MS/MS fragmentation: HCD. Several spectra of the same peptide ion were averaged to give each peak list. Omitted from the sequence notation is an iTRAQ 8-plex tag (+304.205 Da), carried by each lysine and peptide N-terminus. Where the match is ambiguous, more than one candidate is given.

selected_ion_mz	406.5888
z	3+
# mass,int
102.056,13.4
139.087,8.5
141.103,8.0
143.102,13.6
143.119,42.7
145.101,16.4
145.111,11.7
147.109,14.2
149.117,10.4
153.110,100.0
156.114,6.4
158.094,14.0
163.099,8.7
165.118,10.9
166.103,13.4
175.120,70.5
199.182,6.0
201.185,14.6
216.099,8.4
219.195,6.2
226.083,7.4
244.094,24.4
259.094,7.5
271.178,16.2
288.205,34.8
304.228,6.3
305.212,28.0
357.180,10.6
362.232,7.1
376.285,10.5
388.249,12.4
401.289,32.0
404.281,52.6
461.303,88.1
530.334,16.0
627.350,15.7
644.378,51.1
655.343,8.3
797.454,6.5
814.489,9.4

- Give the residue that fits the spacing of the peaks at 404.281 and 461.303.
  Gap: 57.022 | Match: glycine (G) | Residue mass: 57.021

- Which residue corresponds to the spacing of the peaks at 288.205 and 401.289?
  The gap is 113.084, which matches leucine or isoleucine (L/I), residue mass 113.084.

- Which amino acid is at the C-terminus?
  Arginine, symbol R.

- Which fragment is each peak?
  102.056 → immonium E
158.094 → y1-NH3
175.120 → y1
216.099 → internal-NE-CO
226.083 → internal-NE-H2O
244.094 → internal-NE
271.178 → y2-NH3
288.205 → y2
305.212 → whole tag
357.180 → internal-INE
376.285 → a1
401.289 → y3
404.281 → b1
461.303 → b2
530.334 → y4
627.350 → y5-NH3
644.378 → y5
797.454 → y7-NH3
814.489 → y7

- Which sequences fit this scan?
  VGINELLR (very strong)

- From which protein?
  2,3,4,5-tetrahydropyridine-2,6-dicarboxylate N-succinyltransferase (dapD, P0A9D8), residues 264 to 271.

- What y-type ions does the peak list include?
  y1, y2, y3, y4, y5 and y7.

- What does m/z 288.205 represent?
  m/z 288.205 is identified as y2, representing the last 2 residues (LR), charge 1+.